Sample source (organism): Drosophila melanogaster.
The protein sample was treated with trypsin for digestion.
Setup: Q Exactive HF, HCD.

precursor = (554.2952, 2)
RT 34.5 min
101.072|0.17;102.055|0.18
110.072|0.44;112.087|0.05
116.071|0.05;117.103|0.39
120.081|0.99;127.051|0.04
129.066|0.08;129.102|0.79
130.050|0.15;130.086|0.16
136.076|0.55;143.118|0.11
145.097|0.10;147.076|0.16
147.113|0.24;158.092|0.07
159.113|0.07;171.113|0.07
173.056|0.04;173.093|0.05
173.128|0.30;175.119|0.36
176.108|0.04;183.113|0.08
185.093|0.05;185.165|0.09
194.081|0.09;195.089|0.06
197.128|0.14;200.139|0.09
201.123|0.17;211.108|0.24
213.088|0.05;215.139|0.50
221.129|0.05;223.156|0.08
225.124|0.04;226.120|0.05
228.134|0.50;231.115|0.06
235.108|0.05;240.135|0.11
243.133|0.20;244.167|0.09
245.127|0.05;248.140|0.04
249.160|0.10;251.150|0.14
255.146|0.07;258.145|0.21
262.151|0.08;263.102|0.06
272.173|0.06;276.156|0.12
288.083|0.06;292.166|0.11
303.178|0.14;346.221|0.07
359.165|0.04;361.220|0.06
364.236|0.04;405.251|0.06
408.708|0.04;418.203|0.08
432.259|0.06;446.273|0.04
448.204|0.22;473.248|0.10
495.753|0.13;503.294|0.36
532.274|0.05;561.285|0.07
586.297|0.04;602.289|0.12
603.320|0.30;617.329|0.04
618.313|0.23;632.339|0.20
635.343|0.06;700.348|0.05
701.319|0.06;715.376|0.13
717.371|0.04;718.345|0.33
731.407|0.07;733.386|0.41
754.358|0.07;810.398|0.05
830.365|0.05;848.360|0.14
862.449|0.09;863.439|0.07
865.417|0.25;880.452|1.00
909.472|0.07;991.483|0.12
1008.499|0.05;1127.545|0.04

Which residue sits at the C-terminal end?
Arginine (R)

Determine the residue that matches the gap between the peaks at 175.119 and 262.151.
The gap is 87.032, which matches serine (S), residue mass 87.032.

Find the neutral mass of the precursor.
Multiplying (m/z − 1.00728) by 2 gives a neutral mass of 1106.576 Da.

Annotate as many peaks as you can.
101.072 Q immonium, 102.055 E immonium, 112.087 R-NH3 immonium, 120.081 F immonium, 158.092 y1-NH3, 175.119 y1, 200.139 a2, 211.108 b2-NH3, 228.134 b2, 245.127 y2-NH3, 262.151 y2, 446.273 y4, 495.753 y9-H2O(2+), 503.294 y5, 632.339 y6, 715.376 y7-H2O, 733.386 y7, 862.449 y8-H2O, 880.452 y8, 991.483 y9-NH3

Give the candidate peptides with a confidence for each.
{"VQFTEGALSR": "99%"}
Further peaks fit a co-eluting peptide: ELFDGNASVR (2+), giving 243.133 b2, 361.220 y3, 432.259 y4, 603.320 y6, 718.345 y7, 865.417 y8